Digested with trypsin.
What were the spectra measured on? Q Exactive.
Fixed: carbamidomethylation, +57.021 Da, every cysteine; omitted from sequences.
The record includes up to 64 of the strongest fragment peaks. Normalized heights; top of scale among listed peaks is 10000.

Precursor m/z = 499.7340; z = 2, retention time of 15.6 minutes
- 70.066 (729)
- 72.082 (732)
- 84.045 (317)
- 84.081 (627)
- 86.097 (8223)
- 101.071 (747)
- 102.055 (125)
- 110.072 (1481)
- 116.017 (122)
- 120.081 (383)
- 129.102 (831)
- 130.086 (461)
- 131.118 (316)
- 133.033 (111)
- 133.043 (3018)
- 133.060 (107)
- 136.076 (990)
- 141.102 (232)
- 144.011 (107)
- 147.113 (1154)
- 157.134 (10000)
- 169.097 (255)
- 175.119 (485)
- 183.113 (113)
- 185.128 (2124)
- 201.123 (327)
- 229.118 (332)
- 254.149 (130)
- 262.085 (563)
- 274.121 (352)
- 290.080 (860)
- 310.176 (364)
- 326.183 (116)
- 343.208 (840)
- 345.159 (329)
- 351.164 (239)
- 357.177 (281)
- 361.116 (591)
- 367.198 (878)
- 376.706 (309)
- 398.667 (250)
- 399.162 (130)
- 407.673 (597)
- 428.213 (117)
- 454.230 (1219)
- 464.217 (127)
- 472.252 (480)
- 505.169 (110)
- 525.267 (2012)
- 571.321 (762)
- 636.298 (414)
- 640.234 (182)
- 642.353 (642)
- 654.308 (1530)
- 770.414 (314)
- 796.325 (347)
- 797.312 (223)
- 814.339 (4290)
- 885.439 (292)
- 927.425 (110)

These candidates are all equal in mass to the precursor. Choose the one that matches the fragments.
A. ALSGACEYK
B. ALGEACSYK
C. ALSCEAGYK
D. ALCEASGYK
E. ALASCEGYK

Result: D, ALCEASGYK. Number of matched b and y ions: 7 for A, 7 for B, 8 for C, 12 for D and 8 for E.

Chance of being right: 0.99
Marked peaks: 84.05 = E-18 immonium, 84.08 = K-17 immonium, 86.10 = L/I immonium, 102.06 = E immonium, 129.10 = y1-18, 130.09 = y1-17, 133.04 = C(cam) immonium, 136.08 = Y immonium, 147.11 = y1, 157.13 = a2, 185.13 = b2, 262.09 = int(CE-28), 274.12 = int(LC), 290.08 = int(CE), 310.18 = y2, 345.16 = b3, 361.12 = int(CEA), 367.20 = y3, 398.67 = y7-18^2, 399.16 = y7-17^2, 407.67 = y7^2, 454.23 = y4, 464.22 = y8^2, 525.27 = y5, 636.30 = y6-18, 654.31 = y6, 796.33 = y7-18, 797.31 = y7-17, 814.34 = y7, 927.43 = y8